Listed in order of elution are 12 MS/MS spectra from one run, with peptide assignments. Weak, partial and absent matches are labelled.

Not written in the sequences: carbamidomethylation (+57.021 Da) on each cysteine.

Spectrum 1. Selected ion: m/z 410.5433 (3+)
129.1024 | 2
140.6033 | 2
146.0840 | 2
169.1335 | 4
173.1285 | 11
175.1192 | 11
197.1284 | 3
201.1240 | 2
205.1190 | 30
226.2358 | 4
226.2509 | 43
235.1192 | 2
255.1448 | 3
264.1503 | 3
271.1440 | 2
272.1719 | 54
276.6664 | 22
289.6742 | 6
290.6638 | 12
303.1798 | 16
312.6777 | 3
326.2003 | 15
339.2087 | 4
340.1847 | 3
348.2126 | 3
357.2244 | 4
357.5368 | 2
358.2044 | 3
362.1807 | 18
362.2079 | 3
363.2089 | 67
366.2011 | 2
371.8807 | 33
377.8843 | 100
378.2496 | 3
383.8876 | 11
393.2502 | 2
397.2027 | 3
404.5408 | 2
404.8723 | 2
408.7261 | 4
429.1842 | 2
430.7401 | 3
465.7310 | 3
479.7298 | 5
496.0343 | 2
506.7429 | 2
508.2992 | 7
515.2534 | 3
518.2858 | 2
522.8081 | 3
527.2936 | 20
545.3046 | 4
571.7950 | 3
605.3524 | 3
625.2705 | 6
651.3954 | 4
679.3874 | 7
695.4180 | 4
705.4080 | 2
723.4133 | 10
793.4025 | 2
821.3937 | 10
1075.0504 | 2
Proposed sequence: SLRTS(+79.97)PVHPR (moderate); else SLRT(+79.97)SPVHPR (very weak)
Positional isomers that this scan does not fully resolve.
Peak annotations (first sequence): PV-CO internal (169.1335); a2 (173.1285); y1 (175.1192); PV internal (197.1284); b2 (201.1240); y3^2 (205.1190); HP internal (235.1192); y2-NH3 (255.1448); b5-H3PO4^2 (264.1503); y2 (272.1719); y5^2 (303.1798); b6-H3PO4^2 (312.6777); b3 (357.2244); b7-H3PO4^2 (362.2079); precursor-H3PO4^3 (377.8843); precursor-H2O^3 (404.5408); precursor-NH3^3 (404.8723); b8-H3PO4^2 (430.7401); b8^2 (479.7298); y8-NH3^2 (506.7429); y4 (508.2992); y8^2 (515.2534); y9-H3PO4^2 (522.8081); b5-H3PO4 (527.2936); y9^2 (571.7950); y5 (605.3524); b5 (625.2705); b7-H3PO4 (723.4133); a7 (793.4025); b7 (821.3937)

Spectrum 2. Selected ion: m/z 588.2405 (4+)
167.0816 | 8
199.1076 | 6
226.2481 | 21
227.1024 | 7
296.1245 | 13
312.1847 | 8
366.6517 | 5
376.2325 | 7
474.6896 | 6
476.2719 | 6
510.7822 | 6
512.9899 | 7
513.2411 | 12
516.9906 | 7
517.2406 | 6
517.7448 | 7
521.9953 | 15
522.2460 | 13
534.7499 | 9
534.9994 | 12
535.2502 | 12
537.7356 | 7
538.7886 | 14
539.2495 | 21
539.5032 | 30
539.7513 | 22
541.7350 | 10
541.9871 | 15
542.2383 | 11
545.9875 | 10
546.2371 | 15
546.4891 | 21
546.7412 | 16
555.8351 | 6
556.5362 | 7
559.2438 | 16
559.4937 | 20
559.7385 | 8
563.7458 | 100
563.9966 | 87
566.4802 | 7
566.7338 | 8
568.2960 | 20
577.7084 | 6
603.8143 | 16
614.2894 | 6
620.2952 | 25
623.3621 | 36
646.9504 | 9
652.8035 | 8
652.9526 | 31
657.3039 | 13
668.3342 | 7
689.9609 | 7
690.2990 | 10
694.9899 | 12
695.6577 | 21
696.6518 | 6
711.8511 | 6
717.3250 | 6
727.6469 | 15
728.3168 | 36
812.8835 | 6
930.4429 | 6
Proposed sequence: S(+79.97)PEPHDSSEADS(+79.97)AEKPTHIR (very strong)
Peak annotations: b2-H3PO4 (167.0816); b3-H3PO4 (296.1245); y5^2 (312.1847); b7-H3PO4^2 (366.6517); y6^2 (376.2325); b9-H3PO4^2 (474.6896); y8^2 (476.2719); y9-H3PO4^2 (510.7822); y19^4 (546.4891); y19^4+i (546.7412); precursor-H3PO4^4 (563.7458); precursor-H3PO4^4+i (563.9966); y10-H3PO4^2 (568.2960); y11-H3PO4^2 (603.8143); y5 (623.3621); y11^2 (652.8035); y17^3 (652.9526); y12-H3PO4^2 (668.3342); y13-H3PO4^2 (711.8511); y12^2 (717.3250); y19^3 (728.3168); y15-H3PO4^2 (812.8835)

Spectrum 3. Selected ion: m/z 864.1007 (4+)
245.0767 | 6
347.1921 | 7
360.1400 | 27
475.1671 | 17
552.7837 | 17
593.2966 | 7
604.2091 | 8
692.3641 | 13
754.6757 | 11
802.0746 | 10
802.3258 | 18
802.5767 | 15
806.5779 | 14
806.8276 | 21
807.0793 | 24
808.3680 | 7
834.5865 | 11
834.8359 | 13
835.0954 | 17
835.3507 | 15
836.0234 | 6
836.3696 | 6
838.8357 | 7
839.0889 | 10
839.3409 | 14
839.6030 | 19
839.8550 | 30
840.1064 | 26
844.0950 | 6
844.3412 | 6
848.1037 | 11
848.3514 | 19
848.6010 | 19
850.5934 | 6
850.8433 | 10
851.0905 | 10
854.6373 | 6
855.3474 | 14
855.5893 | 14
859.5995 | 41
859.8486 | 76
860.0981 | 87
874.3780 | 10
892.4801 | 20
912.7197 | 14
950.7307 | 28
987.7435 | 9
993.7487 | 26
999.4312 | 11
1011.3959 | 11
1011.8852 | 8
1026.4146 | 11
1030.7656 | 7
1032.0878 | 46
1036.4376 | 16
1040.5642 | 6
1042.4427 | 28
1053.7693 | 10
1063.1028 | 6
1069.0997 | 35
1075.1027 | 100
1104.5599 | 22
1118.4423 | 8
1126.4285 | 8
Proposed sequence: TEEDENDDEDHEHKDDKTS(+79.97)PDSIVM(+15.99)VEAK (strong); else TEEDENDDEDHEHKDDKT(+79.97)SPDSIVM(+15.99)VEAK (very weak)
Positional isomers that this scan does not fully resolve.
Peak annotations (first sequence): ED internal (245.0767); y3 (347.1921); b3 (360.1400); b4 (475.1671); y10^2 (552.7837); y5 (593.2966); b5 (604.2091); y6 (692.3641); y19^3 (754.6757); y27^4 (806.5779); y27^4+i (806.8276); y27^4+2i (807.0793); y14^2 (808.3680); y21^3 (836.0234); y28^4 (838.8357); y28^4+i (839.0889); y28^4+2i (839.3409); precursor-H3PO4^4 (839.6030); precursor-H3PO4^4+i (839.8550); precursor-H3PO4^4+2i (840.1064); precursor-CH4SO^4 (848.1037); precursor-CH4SO^4+i (848.3514); precursor-CH4SO^4+2i (848.6010); b21^3 (854.6373); precursor-H2O^4 (859.5995); precursor-NH3^4 (859.8486); precursor-NH3^4+i (860.0981); y22^3 (874.3780); y8 (892.4801); y23^3 (912.7197); y24^3 (950.7307); y25^3 (993.7487); y26^3 (1032.0878); y10-CH4SO (1040.5642); y27^3 (1075.1027); y10 (1104.5599); b19-H3PO4^2 (1126.4285)

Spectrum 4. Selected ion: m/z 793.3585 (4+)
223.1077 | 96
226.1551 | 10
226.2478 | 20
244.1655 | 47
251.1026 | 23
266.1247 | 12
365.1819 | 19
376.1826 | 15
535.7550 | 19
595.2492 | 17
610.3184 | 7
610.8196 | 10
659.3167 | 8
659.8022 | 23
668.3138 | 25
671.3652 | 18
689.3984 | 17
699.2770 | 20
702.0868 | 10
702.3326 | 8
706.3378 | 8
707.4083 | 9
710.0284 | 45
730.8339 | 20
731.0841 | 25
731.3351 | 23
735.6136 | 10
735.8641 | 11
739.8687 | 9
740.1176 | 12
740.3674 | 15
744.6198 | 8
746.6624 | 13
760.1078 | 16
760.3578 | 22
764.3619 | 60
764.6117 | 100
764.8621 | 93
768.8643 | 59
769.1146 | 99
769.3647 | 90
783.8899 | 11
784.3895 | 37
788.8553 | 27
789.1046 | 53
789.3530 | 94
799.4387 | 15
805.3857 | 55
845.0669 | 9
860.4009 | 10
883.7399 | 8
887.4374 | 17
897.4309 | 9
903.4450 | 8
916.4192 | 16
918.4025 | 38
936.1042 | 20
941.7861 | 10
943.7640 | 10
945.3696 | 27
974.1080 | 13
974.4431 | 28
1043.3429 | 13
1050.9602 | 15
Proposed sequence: SYNGTDHS(+79.97)TPTRPIIDQHHQPLPSS(+79.97)PK (very weak); else SYNGTDHST(+79.97)PTRPIIDQHHQPLPSS(+79.97)PK (very weak); else SYNGT(+79.97)DHSTPTRPIIDQHHQPLPSS(+79.97)PK (very weak); else SYNGTDHS(+79.97)TPTRPIIDQHHQPLPS(+79.97)SPK (very weak)
Positional isomers that this scan does not fully resolve.
Peak annotations (first sequence): a2 (223.1077); y2-H2O (226.1551); y2 (244.1655); b2 (251.1026); QH internal (266.1247); y9^2 (535.7550); y5 (595.2492); y11-NH3^2 (659.8022); y11^2 (668.3138); b12^2 (699.2770); y7-H3PO4 (707.4083); y18^3 (710.0284); y25^4 (730.8339); y25^4+i (731.0841); y25^4+2i (731.3351); b19^3 (746.6624); precursor-H3PO4^4 (768.8643); precursor-H3PO4^4+i (769.1146); precursor-H3PO4^4+2i (769.3647); precursor-H2O^4 (788.8553); precursor-NH3^4 (789.1046); b20^3 (789.3530); y7 (805.3857); y21^3 (845.0669); y15^2 (887.4374); y8-NH3 (916.4192); b16^2 (918.4025); y24^3 (936.1042); b9-H3PO4 (945.3696); y25^3 (974.1080); y25^3+i (974.4431); b9 (1043.3429); b18^2 (1050.9602)

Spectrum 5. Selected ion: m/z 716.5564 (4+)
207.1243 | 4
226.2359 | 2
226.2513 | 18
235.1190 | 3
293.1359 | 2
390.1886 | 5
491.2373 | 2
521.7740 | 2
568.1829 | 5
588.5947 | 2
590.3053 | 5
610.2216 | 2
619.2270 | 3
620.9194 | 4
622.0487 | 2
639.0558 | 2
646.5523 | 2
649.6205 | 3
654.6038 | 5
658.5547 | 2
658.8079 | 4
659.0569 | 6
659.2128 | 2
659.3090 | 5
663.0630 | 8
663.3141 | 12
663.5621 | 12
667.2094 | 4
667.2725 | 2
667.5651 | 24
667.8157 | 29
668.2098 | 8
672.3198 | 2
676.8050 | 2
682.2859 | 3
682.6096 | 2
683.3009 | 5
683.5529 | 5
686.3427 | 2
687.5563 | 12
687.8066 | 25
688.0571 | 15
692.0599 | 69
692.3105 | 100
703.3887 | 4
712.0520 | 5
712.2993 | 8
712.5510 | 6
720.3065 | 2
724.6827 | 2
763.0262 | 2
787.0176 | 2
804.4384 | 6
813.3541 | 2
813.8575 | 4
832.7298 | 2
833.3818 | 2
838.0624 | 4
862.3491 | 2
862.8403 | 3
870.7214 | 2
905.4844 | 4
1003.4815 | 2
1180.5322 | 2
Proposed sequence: NS(+79.97)SKDDADRET(+79.97)LEAEHTTLVTPHH (weak); else NSS(+79.97)KDDADRET(+79.97)LEAEHTTLVTPHH (very weak); else NS(+79.97)S(+79.97)KDDADRETLEAEHTTLVTPHH (very weak)
Positional isomers that this scan does not fully resolve.
Peak annotations (first sequence): y2 (293.1359); y3 (390.1886); y4 (491.2373); y9^2 (521.7740); y5 (590.3053); y12^2 (686.3427); precursor-H3PO4^4 (692.0599); precursor-H3PO4^4+i (692.3105); y6 (703.3887); precursor-H2O^4 (712.0520); precursor-NH3^4 (712.2993); precursor-NH3^4+i (712.5510); y7 (804.4384); y14^2 (833.3818); b15-H3PO4^2 (862.3491); y8 (905.4844)

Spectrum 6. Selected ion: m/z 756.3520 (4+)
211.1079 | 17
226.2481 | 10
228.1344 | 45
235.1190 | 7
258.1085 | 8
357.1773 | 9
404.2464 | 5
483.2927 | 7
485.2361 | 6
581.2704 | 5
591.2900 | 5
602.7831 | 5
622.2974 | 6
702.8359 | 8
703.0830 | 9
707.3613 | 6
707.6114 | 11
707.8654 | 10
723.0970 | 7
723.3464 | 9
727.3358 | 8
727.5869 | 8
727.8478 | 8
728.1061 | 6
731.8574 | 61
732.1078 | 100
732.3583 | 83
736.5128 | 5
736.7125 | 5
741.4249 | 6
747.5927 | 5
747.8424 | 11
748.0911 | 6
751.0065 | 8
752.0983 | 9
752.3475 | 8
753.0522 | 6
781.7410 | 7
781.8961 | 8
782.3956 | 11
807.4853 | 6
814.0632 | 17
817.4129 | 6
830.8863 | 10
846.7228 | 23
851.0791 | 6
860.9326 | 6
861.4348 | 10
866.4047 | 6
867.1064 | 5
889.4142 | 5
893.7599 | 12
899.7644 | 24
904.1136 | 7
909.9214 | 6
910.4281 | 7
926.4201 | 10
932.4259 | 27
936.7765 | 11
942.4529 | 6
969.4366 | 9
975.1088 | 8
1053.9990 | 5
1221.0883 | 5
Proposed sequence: VQEQPHVEQESAFSTRPS(+79.97)PARPVS(+79.97)AK (moderate); else VQEQPHVEQESAFS(+79.97)TRPSPARPVS(+79.97)AK (very weak); else VQEQPHVEQESAFST(+79.97)RPSPARPVS(+79.97)AK (very weak)
Positional isomers that this scan does not fully resolve.
Peak annotations (first sequence): b2-NH3 (211.1079); b2 (228.1344); b3 (357.1773); y8-H3PO4^2 (404.2464); y5-H3PO4 (483.2927); b4 (485.2361); y5 (581.2704); PHVEQ internal (591.2900); b10^2 (602.7831); precursor-H3PO4^4 (731.8574); precursor-H3PO4^4+i (732.1078); precursor-H3PO4^4+2i (732.3583); precursor-NH3^4 (752.0983); precursor-NH3^4+i (752.3475); y14-H3PO4^2 (781.8961); y14-H3PO4^2+i (782.3956); y8-H3PO4 (807.4853); y15-H3PO4^2 (817.4129); y14^2 (830.8863); y22^3 (846.7228); y16-H3PO4^2 (860.9326); y16-H3PO4^2+i (861.4348); y15^2 (866.4047); y23^3 (889.4142); y16^2 (909.9214); y16^2+i (910.4281); y24^3 (932.4259); y25^3 (975.1088); y19-H3PO4^2 (1053.9990)

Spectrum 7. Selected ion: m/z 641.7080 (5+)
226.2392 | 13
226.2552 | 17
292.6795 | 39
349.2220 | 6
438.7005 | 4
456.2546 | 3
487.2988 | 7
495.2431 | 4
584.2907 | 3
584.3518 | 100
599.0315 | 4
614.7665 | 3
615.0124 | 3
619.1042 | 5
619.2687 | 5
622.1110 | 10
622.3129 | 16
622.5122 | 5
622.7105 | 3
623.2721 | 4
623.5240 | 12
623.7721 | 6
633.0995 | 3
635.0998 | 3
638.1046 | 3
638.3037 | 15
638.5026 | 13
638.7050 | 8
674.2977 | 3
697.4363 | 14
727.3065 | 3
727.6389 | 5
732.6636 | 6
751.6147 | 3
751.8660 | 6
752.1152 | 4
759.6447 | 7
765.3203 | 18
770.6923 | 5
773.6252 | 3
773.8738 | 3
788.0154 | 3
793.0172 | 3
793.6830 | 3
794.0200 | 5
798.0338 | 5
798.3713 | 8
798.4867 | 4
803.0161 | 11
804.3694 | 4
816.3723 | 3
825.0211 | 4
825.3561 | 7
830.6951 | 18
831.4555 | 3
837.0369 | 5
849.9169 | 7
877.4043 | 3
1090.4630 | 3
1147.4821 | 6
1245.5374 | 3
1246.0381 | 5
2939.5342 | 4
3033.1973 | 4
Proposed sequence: NSSAEHHILEDNSNS(+79.97)VHVENLTLPSRPK (weak); else NSSAEHHILEDNS(+79.97)NSVHVENLTLPSRPK (very weak)
Positional isomers that this scan does not fully resolve.
Peak annotations (first sequence): y5^2 (292.6795); y6^2 (349.2220); b8^2 (438.7005); y4 (487.2988); b9^2 (495.2431); y5 (584.3518); precursor-H3PO4^5 (622.1110); precursor-H3PO4^5+i (622.3129); precursor-H3PO4^5+2i (622.5122); precursor-H3PO4^5+3i (622.7105); precursor-H2O^5 (638.1046); precursor-NH3^5 (638.3037); precursor-NH3^5+i (638.5026); precursor-NH3^5+2i (638.7050); b12^2 (674.2977); y6 (697.4363); b19^3 (727.3065); b19^3+i (727.6389); b20^3 (765.3203); y7 (798.4867); b21^3 (803.0161); b19^2 (1090.4630); b20^2 (1147.4821); b22-H2O^2 (1245.5374); b22-NH3^2 (1246.0381)

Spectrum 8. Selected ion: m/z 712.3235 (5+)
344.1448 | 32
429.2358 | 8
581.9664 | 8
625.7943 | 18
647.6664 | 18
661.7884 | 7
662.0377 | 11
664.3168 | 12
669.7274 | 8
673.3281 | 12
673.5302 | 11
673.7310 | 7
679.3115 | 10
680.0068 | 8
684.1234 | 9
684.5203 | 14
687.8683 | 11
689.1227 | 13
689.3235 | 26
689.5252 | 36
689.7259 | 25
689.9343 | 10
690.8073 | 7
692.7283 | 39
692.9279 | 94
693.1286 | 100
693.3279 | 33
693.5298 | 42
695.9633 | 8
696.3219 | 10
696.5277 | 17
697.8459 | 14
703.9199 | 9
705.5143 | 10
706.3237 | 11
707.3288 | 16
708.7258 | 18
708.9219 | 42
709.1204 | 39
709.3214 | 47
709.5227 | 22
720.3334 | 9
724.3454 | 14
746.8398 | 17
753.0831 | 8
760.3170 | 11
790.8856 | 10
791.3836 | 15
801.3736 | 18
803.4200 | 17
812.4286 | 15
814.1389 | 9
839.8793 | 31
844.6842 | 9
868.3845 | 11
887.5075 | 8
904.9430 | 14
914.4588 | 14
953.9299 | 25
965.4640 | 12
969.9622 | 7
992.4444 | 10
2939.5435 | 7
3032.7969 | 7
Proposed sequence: no reliable match

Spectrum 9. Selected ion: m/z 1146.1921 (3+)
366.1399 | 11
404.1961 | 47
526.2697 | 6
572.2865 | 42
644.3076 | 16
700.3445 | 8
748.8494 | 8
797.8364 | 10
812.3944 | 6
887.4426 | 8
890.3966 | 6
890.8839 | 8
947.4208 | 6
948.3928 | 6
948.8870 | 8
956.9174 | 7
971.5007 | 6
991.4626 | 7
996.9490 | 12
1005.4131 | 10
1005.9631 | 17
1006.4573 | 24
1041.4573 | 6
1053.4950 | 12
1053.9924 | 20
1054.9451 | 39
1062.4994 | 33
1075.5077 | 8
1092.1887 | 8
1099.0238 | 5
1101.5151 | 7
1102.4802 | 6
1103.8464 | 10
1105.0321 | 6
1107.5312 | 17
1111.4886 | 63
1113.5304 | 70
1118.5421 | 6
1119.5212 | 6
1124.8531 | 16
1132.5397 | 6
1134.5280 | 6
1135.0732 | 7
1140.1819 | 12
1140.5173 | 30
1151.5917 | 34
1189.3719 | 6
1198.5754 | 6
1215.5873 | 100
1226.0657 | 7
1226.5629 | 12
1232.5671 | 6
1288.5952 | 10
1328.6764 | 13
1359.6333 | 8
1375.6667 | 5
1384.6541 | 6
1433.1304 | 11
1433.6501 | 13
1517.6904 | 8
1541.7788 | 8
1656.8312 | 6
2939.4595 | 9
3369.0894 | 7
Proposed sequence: RAPGGSPTYSTGSS(+79.97)AHWDNVIPM(+15.99)GTLQPAPCK (weak); else RAPGGSPTYSTGS(+79.97)SAHWDNVIPM(+15.99)GTLQPAPCK (weak)
Positional isomers that this scan does not fully resolve.
Peak annotations (first sequence): y3 (404.1961); b6 (526.2697); y5 (572.2865); PM(+15.99)GTLQ internal (644.3076); y6 (700.3445); b16-H3PO4^2 (748.8494); b16^2 (797.8364); b9 (887.4426); b17^2 (890.8839); b18^2 (948.3928); b18^2+i (948.8870); y9 (971.5007); b19^2 (1005.4131); b20-H3PO4^2 (1005.9631); b20-H3PO4^2+i (1006.4573); b20^2 (1054.9451); b21-H3PO4^2 (1062.4994); b11 (1075.5077); y10-NH3 (1101.5151); b21-H2O^2 (1102.4802); b21^2 (1111.4886); precursor-H3PO4^3 (1113.5304); y10 (1118.5421); precursor-CH4SO^3 (1124.8531); b12 (1132.5397); precursor-H2O^3 (1140.1819); precursor-NH3^3 (1140.5173); y11-CH4SO (1151.5917); y11-NH3 (1198.5754); y11 (1215.5873); y23-H3PO4^2 (1226.5629); b14-H3PO4 (1288.5952); y12 (1328.6764); b15-H3PO4 (1359.6333); b27^2 (1433.1304); y14 (1541.7788); y15 (1656.8312)

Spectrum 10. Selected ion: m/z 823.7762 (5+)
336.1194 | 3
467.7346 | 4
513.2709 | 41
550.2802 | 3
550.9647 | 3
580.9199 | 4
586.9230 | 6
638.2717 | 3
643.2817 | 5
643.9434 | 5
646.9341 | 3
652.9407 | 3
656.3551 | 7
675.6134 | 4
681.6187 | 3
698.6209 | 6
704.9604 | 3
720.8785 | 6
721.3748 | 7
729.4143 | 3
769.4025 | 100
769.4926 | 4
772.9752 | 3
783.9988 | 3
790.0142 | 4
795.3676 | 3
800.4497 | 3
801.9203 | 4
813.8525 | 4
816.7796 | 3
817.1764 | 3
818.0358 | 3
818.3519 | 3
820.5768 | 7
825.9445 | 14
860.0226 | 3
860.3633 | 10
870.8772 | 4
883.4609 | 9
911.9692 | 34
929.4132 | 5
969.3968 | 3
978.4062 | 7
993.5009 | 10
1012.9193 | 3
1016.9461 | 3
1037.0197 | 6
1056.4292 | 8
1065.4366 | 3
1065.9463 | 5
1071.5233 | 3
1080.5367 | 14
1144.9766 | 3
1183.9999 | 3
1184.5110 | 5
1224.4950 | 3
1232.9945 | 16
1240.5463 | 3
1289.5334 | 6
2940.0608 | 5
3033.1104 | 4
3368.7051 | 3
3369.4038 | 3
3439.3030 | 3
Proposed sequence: FPSM(+15.99)EKPQFDHQNS(+79.97)SVSSYGDLPELQRPETSPLDR (very weak); else FPS(+79.97)M(+15.99)EKPQFDHQNSSVSSYGDLPELQRPETSPLDR (very weak); else FPSM(+15.99)EKPQFDHQNSS(+79.97)VSSYGDLPELQRPETSPLDR (very weak)
Positional isomers that this scan does not fully resolve.
Peak annotations (first sequence): YGD internal (336.1194); y13^3 (513.2709); y14^3 (550.9647); y11^2 (656.3551); b17^3 (681.6187); y12^2 (720.8785); y12^2+i (721.3748); y13^2 (769.4025); y14^2 (825.9445); b22^3 (860.0226); y15^2 (883.4609); y16^2 (911.9692); b16-H3PO4^2 (929.4132); b16-H2O^2 (969.3968); b16^2 (978.4062); y17^2 (993.5009); b17-H2O^2 (1012.9193); y18^2 (1037.0197); b18-H2O^2 (1056.4292); b18^2 (1065.4366); b18^2+i (1065.9463); y19-H2O^2 (1071.5233); y19^2 (1080.5367); b21-H3PO4^2 (1183.9999); b21-H3PO4^2+i (1184.5110); b21^2 (1232.9945); b22-H3PO4^2 (1240.5463); b22^2 (1289.5334)

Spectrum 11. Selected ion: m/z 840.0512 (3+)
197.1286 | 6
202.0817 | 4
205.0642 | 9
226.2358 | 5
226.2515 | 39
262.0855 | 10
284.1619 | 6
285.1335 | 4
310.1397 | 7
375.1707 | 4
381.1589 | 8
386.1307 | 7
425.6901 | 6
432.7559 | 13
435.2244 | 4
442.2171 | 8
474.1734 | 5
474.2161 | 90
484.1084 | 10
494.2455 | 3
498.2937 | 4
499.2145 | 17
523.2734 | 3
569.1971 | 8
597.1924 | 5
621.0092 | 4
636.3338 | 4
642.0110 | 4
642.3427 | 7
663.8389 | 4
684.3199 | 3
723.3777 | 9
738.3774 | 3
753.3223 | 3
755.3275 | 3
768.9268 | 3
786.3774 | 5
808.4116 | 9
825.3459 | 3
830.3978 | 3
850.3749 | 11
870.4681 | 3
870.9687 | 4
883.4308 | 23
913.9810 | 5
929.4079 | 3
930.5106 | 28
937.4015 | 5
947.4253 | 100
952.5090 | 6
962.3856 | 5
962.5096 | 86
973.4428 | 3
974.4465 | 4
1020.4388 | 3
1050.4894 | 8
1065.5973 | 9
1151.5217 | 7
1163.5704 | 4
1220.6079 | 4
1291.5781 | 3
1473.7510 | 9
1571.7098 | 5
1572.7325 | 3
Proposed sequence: LTSPVSS(+79.97)GQLLGM(+15.99)GFPPGM(+15.99)ESTGR (weak); else LTS(+79.97)PVSSGQLLGM(+15.99)GFPPGM(+15.99)ESTGR (very weak); else LT(+79.97)SPVSSGQLLGM(+15.99)GFPPGM(+15.99)ESTGR (very weak)
Positional isomers that this scan does not fully resolve.
Peak annotations (first sequence): b2-H2O (197.1286); GM(+15.99) internal (205.0642); GM(+15.99)G internal (262.0855); b3-H2O (284.1619); LGM(+15.99)G internal (375.1707); y8^2 (425.6901); y9-CH4SO^2 (442.2171); y9^2 (474.2161); b5 (498.2937); y7 (753.3223); y8-CH4SO (786.3774); y8 (850.3749); y9-CH4SO (883.4308); y9-H2O (929.4079); b9 (937.4015); y9 (947.4253); b10-H3PO4 (952.5090); b10 (1050.4894); b11-H3PO4 (1065.5973); y11 (1151.5217); b11 (1163.5704); b12 (1220.6079); y13-CH4SO (1291.5781); b15-H3PO4 (1473.7510); b15 (1571.7098)

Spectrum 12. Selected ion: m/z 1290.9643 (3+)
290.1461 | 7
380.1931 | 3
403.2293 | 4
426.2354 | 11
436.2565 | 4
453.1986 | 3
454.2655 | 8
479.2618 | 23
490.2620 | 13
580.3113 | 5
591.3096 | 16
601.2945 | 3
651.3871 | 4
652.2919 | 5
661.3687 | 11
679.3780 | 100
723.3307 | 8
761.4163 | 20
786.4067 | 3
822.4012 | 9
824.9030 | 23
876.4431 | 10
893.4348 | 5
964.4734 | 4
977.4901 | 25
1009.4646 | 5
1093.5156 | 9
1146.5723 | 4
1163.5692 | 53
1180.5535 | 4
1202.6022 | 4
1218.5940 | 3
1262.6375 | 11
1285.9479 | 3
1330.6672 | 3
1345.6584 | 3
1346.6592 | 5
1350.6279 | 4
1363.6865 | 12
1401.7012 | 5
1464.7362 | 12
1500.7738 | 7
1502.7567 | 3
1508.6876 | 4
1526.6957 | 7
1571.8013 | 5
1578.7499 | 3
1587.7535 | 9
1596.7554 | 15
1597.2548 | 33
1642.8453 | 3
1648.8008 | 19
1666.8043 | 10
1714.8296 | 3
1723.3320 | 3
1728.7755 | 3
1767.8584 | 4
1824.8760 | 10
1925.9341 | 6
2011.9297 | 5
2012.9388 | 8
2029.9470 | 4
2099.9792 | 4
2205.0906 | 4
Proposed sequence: MSVGLKVS(+79.97)AFLHPTLALSS(+79.97)RDVSLSSSSSSLYLDR (very weak); else MSVGLKVS(+79.97)AFLHPTLALS(+79.97)SRDVSLSSSSSSLYLDR (very weak); else MS(+79.97)VGLKVSAFLHPTLALSS(+79.97)RDVSLSSSSSSLYLDR (very weak); else MS(+79.97)VGLKVSAFLHPTLALS(+79.97)SRDVSLSSSSSSLYLDR (very weak)
Positional isomers that this scan does not fully resolve.
Peak annotations (first sequence): y2 (290.1461); y3 (403.2293); y11^2 (601.2945); y5-H2O (661.3687); y5 (679.3780); y18-H3PO4^2 (964.4734); y13 (1401.7012); y14 (1500.7738); y28^2 (1578.7499); b30-H2O^2 (1587.7535); b30^2 (1596.7554); b30^2+i (1597.2548); b19 (2099.9792)

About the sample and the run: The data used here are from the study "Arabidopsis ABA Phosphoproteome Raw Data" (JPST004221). Organism(s): Arabidopsis thaliana. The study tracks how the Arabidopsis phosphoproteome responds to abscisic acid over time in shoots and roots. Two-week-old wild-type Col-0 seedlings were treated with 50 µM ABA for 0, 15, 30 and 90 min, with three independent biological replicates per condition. Sample conditions: strain: Col-0; genotype: wild type; material: shoot; treatment: abscisic acid (ABA); dose: 50 µM; time: 90 min; extract: phosphopeptide enrichment (HAMMOC). Enzyme used for proteolysis: trypsin. Peptides were fragmented with HCD and the spectra were recorded on Q Exactive.